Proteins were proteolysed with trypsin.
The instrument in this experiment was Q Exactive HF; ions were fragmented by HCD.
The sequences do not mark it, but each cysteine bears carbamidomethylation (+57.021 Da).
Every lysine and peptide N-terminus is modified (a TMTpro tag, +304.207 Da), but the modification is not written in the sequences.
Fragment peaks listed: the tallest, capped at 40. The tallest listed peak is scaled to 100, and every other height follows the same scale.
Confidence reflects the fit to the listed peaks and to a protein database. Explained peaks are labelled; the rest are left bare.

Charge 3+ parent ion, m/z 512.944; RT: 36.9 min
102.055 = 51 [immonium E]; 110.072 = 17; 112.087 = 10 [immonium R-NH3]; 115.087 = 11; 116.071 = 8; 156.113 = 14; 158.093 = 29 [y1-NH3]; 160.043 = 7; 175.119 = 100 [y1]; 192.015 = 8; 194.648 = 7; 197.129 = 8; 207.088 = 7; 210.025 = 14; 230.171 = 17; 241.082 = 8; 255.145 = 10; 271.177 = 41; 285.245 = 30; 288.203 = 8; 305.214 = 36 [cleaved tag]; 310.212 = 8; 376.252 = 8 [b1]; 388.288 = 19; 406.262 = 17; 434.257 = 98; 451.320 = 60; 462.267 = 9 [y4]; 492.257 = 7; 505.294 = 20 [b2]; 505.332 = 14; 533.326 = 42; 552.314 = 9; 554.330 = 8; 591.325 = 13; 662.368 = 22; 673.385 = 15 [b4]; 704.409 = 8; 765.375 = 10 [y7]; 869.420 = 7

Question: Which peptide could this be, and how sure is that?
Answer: AEPAVTSDSLSR
ID confidence: confident, 98%
Not ruled out: none in contention

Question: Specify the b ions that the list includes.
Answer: b1, b2 and b4.

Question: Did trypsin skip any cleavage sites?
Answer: Count: 0.

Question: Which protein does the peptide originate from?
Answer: Protein transport protein SEC16A homolog (MAG5, Q9FGK9), residues 425 to 436; the same sequence is also encoded elsewhere (other genes: 4).

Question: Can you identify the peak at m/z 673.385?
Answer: mz=673.385; ion=b4; description=the first 4 residues (AEPA), charge 1+